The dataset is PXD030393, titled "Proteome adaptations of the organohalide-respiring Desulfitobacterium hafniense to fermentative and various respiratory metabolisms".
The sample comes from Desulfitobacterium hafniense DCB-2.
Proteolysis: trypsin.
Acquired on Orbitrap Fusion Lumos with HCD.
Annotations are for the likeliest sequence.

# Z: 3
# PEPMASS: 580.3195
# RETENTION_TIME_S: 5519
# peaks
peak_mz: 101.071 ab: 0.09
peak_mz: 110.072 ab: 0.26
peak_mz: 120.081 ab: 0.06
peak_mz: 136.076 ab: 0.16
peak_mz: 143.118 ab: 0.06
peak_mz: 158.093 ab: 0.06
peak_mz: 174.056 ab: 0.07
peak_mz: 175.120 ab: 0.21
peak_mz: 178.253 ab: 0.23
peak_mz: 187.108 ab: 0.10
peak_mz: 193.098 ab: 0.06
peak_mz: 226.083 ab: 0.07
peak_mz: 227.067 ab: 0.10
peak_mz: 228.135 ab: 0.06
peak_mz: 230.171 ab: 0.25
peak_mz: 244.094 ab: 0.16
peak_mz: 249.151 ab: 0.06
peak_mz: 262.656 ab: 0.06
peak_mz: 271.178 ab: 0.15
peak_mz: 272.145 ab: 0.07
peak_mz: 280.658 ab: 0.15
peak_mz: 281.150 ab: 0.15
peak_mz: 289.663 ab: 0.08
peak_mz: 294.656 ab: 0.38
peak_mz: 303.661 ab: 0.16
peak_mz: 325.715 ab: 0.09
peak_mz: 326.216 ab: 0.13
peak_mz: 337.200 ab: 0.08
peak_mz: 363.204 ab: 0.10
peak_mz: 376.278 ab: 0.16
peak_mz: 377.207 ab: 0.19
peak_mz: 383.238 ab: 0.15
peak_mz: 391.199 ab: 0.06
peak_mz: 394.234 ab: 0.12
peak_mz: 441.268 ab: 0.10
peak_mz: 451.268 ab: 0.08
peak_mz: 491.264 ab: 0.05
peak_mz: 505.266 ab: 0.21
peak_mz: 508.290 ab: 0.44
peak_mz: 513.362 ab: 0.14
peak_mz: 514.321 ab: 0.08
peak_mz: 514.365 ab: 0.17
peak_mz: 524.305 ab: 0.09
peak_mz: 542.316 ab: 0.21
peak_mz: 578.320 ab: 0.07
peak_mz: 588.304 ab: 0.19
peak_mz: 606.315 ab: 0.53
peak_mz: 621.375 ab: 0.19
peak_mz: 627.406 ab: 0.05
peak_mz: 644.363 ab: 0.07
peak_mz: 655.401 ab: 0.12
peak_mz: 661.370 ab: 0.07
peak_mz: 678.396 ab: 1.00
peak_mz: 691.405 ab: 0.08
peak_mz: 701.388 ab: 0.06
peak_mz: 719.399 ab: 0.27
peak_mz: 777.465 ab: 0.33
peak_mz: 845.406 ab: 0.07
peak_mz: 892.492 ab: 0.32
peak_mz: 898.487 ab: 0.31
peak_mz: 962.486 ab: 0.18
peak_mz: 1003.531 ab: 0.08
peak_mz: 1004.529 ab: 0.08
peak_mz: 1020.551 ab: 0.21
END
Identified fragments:
678.396: y6
606.315: b3
508.290: y4
777.465: y7
892.492: y8
898.487: b6-CH4SO
719.399: b4
230.171: whole tag
542.316: b3-CH4SO
505.266: b2
1020.551: y9
175.120: y1
588.304: b3-H2O
621.375: y5
377.207: b1
962.486: b6
244.094: int. QD
136.076: Imm-Y
271.178: y2-NH3
655.401: b4-CH4SO
441.268: b2-CH4SO
101.071: Imm-Q
1004.529: y9-NH3 13C
451.268: y3
1003.531: y9-NH3
691.405: a4
578.320: a3
661.370: y6-NH3
391.199: int. GLGY
228.135: int. GLG
701.388: b4-H2O
158.093: y1-NH3
491.264: y4-NH3
Matches:
* [TMT6plex]-M[Oxidation]QTLQDVGLGYIR: firm
Modifications: a TMT 6/10/11-plex tag on the N-terminus and oxidation on M1 | Chemical formula: C73[13C]4H128N19[15N]O23S | Monoisotopic mass: 1737.9286 Da | Matched intensity: 65% | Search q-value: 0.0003 | Protein's organism: Desulfitobacterium hafniense | Neutral mass: 1737.937 Da | Stretches of unproven order: Y11-I12